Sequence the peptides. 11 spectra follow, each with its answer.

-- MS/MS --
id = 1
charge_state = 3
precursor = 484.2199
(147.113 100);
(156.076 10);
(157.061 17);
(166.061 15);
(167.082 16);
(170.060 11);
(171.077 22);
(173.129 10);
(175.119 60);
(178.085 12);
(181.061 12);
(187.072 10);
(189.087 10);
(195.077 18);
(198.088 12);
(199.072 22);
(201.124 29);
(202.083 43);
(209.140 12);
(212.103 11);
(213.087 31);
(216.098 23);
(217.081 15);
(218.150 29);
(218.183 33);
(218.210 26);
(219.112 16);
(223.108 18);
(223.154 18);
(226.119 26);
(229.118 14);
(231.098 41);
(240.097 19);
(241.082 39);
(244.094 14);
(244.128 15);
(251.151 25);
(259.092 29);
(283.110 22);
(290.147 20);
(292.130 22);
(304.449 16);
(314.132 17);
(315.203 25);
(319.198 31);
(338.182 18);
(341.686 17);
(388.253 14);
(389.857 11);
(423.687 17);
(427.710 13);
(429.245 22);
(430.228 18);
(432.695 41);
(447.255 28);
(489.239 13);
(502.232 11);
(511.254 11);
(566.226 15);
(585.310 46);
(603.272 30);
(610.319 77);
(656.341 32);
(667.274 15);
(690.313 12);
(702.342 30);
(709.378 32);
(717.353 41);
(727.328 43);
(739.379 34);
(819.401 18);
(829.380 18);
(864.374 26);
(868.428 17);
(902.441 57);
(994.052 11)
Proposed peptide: TNEEIHSESYNK [99%]
Mods: none; Taxon: Homo sapiens
Ions assigned: [(147.113, "y1"), (511.254, "y4"), (727.328, "y6"), (432.695, "y7^2"), (489.239, "y8^2"), (216.098, "b2"), (244.128, "y2-NH3"), (423.687, "y7-H2O^2"), (198.088, "b2-H2O"), (199.072, "b2-NH3")]

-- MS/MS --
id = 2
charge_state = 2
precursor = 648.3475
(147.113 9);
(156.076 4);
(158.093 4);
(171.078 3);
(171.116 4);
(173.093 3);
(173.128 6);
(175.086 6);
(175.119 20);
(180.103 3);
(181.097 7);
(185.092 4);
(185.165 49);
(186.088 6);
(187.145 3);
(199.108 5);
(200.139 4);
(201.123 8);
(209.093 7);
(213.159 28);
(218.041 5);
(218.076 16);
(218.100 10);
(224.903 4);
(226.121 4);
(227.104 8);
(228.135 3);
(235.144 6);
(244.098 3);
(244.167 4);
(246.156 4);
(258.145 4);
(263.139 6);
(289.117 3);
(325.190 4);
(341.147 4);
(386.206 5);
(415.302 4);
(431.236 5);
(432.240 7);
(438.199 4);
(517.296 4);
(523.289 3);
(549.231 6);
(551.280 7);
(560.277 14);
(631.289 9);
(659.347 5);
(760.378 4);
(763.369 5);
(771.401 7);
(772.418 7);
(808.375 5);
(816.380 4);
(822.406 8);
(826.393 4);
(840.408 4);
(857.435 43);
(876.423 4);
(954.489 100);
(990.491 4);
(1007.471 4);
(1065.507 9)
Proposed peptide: IVEPPENIQEK [99%]
Mods: none; Taxon: Homo sapiens
Ions assigned: [(147.113, "y1"), (517.296, "y4"), (760.378, "y6"), (857.435, "y7"), (954.489, "y8"), (213.159, "b2"), (258.145, "y2-H2O"), (386.206, "y3-H2O"), (840.408, "y7-NH3"), (185.165, "a2"), (199.108, "int(EP-CO)"), (200.139, "int(NI-CO)"), (209.093, "int(EP-H2O)"), (227.104, "int(EP)"), (228.135, "int(NI)"), (341.147, "int(PEN)"), (438.199, "int(PPEN)"), (551.280, "int(PPENI)")]

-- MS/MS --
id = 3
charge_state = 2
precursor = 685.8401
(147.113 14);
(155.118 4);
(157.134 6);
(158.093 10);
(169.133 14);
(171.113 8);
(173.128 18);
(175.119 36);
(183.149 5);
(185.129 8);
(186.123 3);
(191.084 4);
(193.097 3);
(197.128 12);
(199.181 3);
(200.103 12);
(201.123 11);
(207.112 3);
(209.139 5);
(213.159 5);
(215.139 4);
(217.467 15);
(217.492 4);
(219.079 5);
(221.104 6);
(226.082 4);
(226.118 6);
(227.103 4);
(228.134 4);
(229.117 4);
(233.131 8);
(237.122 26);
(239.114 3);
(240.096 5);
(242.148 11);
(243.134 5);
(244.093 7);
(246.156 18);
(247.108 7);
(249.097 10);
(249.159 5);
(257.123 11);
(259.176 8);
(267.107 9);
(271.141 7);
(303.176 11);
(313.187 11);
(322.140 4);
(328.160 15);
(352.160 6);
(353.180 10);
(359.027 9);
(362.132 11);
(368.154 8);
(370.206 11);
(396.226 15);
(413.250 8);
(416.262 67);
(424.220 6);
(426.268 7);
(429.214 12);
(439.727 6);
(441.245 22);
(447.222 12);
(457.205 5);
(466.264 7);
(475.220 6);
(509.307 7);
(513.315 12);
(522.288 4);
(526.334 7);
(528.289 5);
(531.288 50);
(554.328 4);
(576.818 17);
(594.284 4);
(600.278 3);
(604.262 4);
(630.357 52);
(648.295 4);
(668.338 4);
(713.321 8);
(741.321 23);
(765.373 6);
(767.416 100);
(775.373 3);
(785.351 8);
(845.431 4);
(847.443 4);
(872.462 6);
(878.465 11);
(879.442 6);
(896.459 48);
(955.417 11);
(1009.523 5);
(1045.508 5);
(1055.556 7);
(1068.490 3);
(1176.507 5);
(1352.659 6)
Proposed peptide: [Gln->pyro-Glu]-QYSIEHVDLGAR [99%]
Mods: cyclisation to pyroglutamate on the N-terminus; Taxon: Homo sapiens
Ions assigned: [(175.119, "y1"), (246.156, "y2"), (303.176, "y3"), (416.262, "y4"), (531.288, "y5"), (630.357, "y6"), (767.416, "y7"), (896.459, "y8"), (362.132, "b3"), (475.220, "b4"), (604.262, "b5"), (741.321, "b6"), (955.417, "b8"), (1068.490, "b9"), (158.093, "y1-NH3"), (439.727, "y8-H2O^2"), (457.205, "b4-H2O"), (247.108, "a2"), (447.222, "a4"), (713.321, "a6"), (171.113, "int(LG)"), (173.128, "int(SI-CO)"), (201.123, "int(SI)"), (215.139, "int(IE-CO)"), (229.117, "int(DL)"), (239.114, "int(EH-CO)"), (242.148, "int(LGA)"), (243.134, "int(IE)"), (249.097, "int(EH-H2O)"), (267.107, "int(EH)"), (352.160, "int(HVD)")]

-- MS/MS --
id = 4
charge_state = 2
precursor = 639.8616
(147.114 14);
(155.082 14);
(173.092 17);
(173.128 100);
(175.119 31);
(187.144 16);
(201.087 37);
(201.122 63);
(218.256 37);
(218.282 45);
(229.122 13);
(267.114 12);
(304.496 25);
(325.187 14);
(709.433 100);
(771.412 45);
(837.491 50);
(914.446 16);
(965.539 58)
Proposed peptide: AELGAGAPPAVVAR [90%]
Mods: none; Taxon: Homo sapiens
Ions assigned: [(175.119, "y1"), (709.433, "y7"), (837.491, "y9"), (965.539, "y11"), (201.087, "b2"), (173.092, "a2")]

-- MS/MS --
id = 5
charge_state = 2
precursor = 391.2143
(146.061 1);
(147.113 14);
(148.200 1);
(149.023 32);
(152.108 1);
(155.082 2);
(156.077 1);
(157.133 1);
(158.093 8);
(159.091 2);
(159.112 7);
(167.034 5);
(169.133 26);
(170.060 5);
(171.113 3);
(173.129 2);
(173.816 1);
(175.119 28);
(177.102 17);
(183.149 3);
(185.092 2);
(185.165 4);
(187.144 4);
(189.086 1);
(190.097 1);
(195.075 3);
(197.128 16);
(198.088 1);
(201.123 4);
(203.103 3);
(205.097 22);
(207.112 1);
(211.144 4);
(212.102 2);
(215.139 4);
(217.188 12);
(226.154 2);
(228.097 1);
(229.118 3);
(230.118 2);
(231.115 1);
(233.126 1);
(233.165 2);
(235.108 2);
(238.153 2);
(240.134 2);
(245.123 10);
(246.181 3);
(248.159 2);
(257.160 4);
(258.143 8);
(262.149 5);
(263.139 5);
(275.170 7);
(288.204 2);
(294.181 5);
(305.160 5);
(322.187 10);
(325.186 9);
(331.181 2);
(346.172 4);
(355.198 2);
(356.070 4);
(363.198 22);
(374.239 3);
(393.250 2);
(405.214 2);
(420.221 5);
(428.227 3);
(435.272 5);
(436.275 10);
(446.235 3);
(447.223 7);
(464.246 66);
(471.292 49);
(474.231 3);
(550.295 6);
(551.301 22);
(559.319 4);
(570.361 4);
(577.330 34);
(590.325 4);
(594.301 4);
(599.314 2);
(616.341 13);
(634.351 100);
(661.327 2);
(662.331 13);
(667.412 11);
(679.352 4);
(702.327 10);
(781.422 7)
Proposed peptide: FGLTTSR [99%]
Mods: none; Taxon: Homo sapiens
Ions assigned: [(175.119, "y1"), (262.149, "y2"), (363.198, "y3"), (464.246, "y4"), (577.330, "y5"), (634.351, "y6"), (205.097, "b2"), (158.093, "y1-NH3"), (245.123, "y2-NH3"), (346.172, "y3-NH3"), (446.235, "y4-H2O"), (447.223, "y4-NH3"), (559.319, "y5-H2O"), (616.341, "y6-H2O"), (177.102, "a2"), (781.422, "prec"), (171.113, "int(GL)"), (185.092, "int(TT-H2O)"), (187.144, "int(LT-CO)"), (189.086, "int(TS)"), (197.128, "int(LT-H2O)"), (203.103, "int(TT)"), (215.139, "int(LT)")]

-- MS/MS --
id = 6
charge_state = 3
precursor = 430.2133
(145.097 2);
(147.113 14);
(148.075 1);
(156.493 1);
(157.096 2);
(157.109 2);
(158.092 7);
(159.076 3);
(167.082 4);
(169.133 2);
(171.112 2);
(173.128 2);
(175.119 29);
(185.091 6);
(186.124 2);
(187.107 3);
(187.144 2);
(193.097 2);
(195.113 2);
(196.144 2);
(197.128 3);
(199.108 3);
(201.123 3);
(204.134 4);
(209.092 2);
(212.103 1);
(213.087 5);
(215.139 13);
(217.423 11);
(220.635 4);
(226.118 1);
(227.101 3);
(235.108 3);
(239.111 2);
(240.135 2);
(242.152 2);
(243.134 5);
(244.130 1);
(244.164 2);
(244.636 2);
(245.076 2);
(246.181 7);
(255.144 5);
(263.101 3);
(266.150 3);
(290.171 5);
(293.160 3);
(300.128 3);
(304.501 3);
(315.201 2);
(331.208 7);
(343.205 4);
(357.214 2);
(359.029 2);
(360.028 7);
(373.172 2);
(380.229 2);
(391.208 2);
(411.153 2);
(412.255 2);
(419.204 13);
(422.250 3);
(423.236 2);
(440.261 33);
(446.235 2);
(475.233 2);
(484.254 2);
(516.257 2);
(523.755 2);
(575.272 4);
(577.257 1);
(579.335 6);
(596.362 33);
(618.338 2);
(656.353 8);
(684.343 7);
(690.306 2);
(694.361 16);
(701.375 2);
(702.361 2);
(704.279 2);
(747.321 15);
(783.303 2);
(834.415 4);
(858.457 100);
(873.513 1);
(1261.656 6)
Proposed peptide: IEPDSEKDEVK [90%]
Mods: none; Taxon: Homo sapiens
Ions assigned: [(147.113, "y1"), (246.181, "y2"), (834.415, "y7"), (523.755, "y9^2"), (243.134, "b2"), (357.214, "y3-H2O"), (215.139, "a2")]

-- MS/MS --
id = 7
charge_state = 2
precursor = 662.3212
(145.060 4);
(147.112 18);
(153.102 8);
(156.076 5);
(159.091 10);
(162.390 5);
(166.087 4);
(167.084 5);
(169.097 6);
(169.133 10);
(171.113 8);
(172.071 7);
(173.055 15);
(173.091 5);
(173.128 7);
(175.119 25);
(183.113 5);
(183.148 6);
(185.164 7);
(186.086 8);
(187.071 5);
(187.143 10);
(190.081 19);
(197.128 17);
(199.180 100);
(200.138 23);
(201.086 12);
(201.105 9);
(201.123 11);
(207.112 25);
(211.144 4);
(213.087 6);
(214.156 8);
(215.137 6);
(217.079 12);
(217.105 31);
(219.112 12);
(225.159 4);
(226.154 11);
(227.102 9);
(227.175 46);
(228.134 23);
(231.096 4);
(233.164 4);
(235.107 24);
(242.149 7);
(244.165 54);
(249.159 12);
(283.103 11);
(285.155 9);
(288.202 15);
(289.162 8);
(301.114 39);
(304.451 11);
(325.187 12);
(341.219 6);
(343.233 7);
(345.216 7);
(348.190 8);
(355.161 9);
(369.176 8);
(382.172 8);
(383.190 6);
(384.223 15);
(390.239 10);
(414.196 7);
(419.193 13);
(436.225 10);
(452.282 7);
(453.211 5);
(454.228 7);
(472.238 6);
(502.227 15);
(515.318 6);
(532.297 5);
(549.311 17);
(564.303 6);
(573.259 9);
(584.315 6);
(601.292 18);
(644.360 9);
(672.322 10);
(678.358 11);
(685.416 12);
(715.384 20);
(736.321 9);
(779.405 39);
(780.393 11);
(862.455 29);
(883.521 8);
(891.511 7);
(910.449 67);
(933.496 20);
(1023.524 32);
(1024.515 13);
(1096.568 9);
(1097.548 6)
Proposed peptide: DGQLMTELFNR [99%]
Mods: none; Taxon: Homo sapiens
Ions assigned: [(175.119, "y1"), (289.162, "y2"), (436.225, "y3"), (549.311, "y4"), (678.358, "y5"), (779.405, "y6"), (910.449, "y7"), (1023.524, "y8"), (173.055, "b2"), (301.114, "b3"), (414.196, "b4"), (532.297, "y4-NH3"), (283.103, "b3-H2O"), (145.060, "a2")]

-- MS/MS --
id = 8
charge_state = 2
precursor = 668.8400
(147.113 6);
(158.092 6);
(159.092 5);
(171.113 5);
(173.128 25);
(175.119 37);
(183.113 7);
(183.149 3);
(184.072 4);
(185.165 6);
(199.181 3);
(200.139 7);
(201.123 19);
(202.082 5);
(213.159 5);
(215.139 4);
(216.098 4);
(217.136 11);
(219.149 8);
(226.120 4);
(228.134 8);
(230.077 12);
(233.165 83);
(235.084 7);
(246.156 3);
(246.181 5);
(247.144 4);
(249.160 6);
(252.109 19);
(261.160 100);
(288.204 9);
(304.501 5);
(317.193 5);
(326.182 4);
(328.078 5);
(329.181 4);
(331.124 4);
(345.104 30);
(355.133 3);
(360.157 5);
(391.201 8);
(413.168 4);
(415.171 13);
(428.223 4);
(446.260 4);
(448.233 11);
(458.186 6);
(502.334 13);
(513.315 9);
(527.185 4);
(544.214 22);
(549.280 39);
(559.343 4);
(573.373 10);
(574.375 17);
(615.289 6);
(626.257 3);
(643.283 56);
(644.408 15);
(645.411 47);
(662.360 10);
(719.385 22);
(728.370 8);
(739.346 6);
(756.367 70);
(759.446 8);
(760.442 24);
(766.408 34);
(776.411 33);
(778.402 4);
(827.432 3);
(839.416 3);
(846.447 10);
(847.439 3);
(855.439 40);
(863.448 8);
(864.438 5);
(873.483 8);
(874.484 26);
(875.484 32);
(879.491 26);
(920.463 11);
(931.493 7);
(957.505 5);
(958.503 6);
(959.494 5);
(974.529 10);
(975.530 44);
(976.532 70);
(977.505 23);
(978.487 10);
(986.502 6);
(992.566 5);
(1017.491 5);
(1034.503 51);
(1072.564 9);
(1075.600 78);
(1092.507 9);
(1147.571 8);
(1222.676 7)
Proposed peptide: DNDLLVSELYR [90%]
Mods: none; Taxon: Homo sapiens
Ions assigned: [(175.119, "y1"), (766.408, "y6"), (879.491, "y7"), (992.566, "y8"), (230.077, "b2"), (345.104, "b3"), (458.186, "b4"), (158.092, "y1-NH3"), (328.078, "b3-NH3"), (202.082, "a2")]

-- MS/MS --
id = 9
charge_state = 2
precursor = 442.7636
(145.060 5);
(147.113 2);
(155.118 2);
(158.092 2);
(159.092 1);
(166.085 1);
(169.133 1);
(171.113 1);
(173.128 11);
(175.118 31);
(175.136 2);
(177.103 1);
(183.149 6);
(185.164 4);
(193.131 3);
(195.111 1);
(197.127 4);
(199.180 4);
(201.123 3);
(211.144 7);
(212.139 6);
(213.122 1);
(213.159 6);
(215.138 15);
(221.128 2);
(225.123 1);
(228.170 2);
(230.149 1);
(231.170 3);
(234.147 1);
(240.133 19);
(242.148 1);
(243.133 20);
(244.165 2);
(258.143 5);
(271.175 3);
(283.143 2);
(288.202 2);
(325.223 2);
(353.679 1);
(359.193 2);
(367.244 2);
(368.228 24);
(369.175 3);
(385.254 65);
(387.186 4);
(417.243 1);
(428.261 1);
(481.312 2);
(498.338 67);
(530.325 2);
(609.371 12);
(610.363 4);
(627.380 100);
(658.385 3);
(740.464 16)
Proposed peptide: GSIEIPLR [99%]
Mods: none; Taxon: Homo sapiens
Ions assigned: [(175.118, "y1"), (288.202, "y2"), (385.254, "y3"), (498.338, "y4"), (627.380, "y5"), (740.464, "y6"), (145.060, "b2"), (258.143, "b3"), (387.186, "b4"), (158.092, "y1-NH3"), (271.175, "y2-NH3"), (367.244, "y3-H2O"), (368.228, "y3-NH3"), (481.312, "y4-NH3"), (609.371, "y5-H2O"), (240.133, "b3-H2O"), (369.175, "b4-H2O"), (230.149, "a3"), (359.193, "a4"), (173.128, "int(SI-CO)"), (183.149, "int(IP-CO)"), (201.123, "int(SI)"), (211.144, "int(IP)"), (215.138, "int(IE-CO)"), (225.123, "int(IE-H2O)"), (243.133, "int(IE)")]

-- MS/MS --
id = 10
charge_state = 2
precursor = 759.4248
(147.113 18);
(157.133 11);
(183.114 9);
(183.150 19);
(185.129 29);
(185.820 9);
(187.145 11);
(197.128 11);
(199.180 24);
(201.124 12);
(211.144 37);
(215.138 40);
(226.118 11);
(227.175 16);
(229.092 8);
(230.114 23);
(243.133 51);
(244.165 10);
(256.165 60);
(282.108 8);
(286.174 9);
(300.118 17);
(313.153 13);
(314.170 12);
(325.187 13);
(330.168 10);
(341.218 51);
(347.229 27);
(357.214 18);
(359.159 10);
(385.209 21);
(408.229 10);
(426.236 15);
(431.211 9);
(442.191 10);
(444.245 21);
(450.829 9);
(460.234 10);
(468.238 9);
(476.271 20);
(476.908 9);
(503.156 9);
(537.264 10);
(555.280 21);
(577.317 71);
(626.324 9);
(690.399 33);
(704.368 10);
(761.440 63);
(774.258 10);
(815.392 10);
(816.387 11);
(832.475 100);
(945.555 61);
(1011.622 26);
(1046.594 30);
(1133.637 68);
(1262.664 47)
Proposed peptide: ALATSEAKVQQLMK [90%]
Mods: none; Taxon: Homo sapiens
Ions assigned: [(147.113, "y1"), (945.555, "y8"), (185.129, "b2"), (256.165, "b3"), (357.214, "b4"), (444.245, "b5"), (426.236, "b5-H2O"), (555.280, "b6-H2O"), (157.133, "a2"), (286.174, "int(LAT)")]

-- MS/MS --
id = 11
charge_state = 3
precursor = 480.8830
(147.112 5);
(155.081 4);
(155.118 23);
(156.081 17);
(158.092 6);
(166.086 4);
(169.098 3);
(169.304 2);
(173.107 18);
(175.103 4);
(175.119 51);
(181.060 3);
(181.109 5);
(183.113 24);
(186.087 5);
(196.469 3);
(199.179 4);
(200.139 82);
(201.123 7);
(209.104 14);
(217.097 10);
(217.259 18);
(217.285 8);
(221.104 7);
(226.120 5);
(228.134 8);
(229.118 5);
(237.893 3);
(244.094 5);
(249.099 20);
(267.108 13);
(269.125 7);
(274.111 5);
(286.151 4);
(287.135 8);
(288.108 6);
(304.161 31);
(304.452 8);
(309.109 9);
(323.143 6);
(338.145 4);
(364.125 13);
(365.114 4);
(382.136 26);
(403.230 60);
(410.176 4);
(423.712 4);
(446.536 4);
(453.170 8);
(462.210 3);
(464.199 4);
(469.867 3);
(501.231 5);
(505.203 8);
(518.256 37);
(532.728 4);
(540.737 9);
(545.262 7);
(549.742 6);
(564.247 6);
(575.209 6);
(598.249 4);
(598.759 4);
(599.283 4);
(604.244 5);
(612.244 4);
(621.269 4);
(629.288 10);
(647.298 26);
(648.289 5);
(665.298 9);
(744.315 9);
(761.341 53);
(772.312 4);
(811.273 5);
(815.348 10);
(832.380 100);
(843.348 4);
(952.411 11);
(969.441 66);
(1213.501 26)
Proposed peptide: NIDEHANEDVER [99%]
Mods: none; Taxon: Homo sapiens
Ions assigned: [(175.119, "y1"), (304.161, "y2"), (403.230, "y3"), (518.256, "y4"), (647.298, "y5"), (761.341, "y6"), (832.380, "y7"), (969.441, "y8"), (549.742, "y9^2"), (1213.501, "y10"), (228.134, "b2"), (158.092, "y1-NH3"), (286.151, "y2-H2O"), (287.135, "y2-NH3"), (501.231, "y4-NH3"), (629.288, "y5-H2O"), (744.315, "y6-NH3"), (815.348, "y7-NH3"), (952.411, "y8-NH3"), (540.737, "y9-H2O^2"), (598.249, "y10-H2O^2"), (200.139, "a2"), (181.109, "int(HA-CO)"), (186.087, "int(AN)"), (201.123, "int(ID-CO)"), (209.104, "int(HA)"), (229.118, "int(ID)"), (244.094, "int(NE)"), (249.099, "int(EH-H2O)"), (267.108, "int(EH)"), (323.143, "int(HAN)"), (338.145, "int(EHA)"), (364.125, "int(DEH-H2O)"), (382.136, "int(DEH)"), (453.170, "int(DEHA)")]

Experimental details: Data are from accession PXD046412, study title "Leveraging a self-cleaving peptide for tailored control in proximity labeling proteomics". The sample derives from Homo sapiens. Proteins were proteolysed with trypsin. Recorded on Q Exactive HF. Charge deconvolution was applied to those fragments whose charge was readable.